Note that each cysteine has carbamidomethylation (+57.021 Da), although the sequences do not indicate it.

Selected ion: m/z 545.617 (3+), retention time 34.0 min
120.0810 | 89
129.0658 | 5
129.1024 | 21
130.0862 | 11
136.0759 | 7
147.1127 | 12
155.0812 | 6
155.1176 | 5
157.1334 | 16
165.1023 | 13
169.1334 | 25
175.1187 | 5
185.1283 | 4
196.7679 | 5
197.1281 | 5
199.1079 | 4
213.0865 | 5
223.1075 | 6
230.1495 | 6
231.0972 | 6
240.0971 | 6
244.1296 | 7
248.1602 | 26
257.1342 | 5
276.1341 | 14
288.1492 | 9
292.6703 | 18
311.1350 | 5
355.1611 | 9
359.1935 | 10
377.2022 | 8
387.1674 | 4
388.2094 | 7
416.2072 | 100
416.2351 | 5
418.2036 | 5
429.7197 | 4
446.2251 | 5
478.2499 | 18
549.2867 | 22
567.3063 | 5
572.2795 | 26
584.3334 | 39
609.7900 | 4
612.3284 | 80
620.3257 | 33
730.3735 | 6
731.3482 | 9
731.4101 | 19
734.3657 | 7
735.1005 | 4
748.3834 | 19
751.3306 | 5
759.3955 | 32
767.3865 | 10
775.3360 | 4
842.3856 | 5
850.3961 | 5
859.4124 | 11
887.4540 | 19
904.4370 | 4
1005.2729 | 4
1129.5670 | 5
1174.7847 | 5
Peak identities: 120.0810: F immonium | 129.1024: y1-18 | 130.0862: y1-17 | 147.1127: y1 | 169.1334: int(PV-28) | 197.1281: int(PV) | 213.0865: int(TE-18) | 230.1495: y2-18 | 231.0972: int(TE) | 244.1296: int(AAT) | 248.1602: y2 | 257.1342: b4(2+) | 276.1341: int(FQ) | 288.1492: b2 | 359.1935: y3-18 | 377.2022: y3 | 388.2094: a3 | 416.2072: b3 | 429.7197: y8-18(2+) | 478.2499: y4 | 549.2867: y5 | 584.3334: a5 | 612.3284: b5 | 620.3257: y6 | 730.3735: y7-18 | 748.3834: y7 | 759.3955: b6 | 859.4124: y8-17 | 887.4540: b7
Top candidate: RMQPVFQQAATETK
Assignment confidence: near certain
PTMs: none
Elemental formula: C70H115N21O22S
Explained intensity: 72%
Bonds covered: 12 of 13
Source protein: Protein disulfide-isomerase A5 (pdia5, A0A8C4E1I1)
Protein positions: 202-215
Order not shown by the fragments: R1-M2

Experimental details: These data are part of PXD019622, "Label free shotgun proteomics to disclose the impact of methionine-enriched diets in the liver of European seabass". Biological source: Dicentrarchus labrax. Protein digestion was performed with trypsin. Spectra from Q Exactive.